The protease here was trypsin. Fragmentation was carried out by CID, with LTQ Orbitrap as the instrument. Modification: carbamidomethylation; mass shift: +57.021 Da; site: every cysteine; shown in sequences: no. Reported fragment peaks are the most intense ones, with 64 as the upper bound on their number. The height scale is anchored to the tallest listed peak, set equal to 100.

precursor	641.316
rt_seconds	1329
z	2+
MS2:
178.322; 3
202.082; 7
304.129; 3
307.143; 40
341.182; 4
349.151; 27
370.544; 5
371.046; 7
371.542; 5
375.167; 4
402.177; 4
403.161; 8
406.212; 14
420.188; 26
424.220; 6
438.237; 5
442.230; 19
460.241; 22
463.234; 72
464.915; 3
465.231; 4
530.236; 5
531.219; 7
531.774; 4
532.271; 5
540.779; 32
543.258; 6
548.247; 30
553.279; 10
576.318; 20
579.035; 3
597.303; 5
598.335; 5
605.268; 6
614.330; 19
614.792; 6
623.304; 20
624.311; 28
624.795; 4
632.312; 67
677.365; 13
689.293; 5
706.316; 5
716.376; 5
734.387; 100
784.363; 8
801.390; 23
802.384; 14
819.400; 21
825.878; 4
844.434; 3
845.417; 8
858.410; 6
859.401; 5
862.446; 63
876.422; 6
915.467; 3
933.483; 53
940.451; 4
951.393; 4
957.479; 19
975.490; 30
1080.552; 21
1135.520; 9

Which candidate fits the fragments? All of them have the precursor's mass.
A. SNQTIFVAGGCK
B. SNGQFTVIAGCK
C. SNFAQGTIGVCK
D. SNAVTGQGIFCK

Choice C (SNFAQGTIGVCK). The matched b and y ions number 6 for A, 6 for B, 20 for C and 7 for D.

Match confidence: 99%
Fragment assignments: [(734.39, "y7"), (463.23, "y4"), (632.31, "prec-H2O²⁺"), (862.45, "y8"), (933.48, "y9"), (307.14, "y2"), (540.78, "y10²⁺"), (548.25, "b5"), (975.49, "b10"), (349.15, "b3"), (420.19, "b4"), (801.39, "b8-H2O"), (1080.55, "y10"), (819.40, "b8"), (576.32, "y5"), (957.48, "b10-H2O"), (406.21, "y3"), (677.37, "y6"), (1135.52, "b11"), (845.42, "y8-NH3"), (403.16, "b4-NH3"), (531.22, "b5-NH3"), (202.08, "b2"), (876.42, "b9"), (858.41, "b9-H2O"), (605.27, "b6"), (716.38, "y7-H2O"), (532.27, "y10-NH3²⁺"), (706.32, "b7"), (689.29, "b7-NH3"), (859.40, "b9-NH3"), (530.24, "b5-H2O"), (402.18, "b4-H2O"), (531.77, "y10-H2O²⁺"), (915.47, "y9-H2O"), (844.43, "y8-H2O")]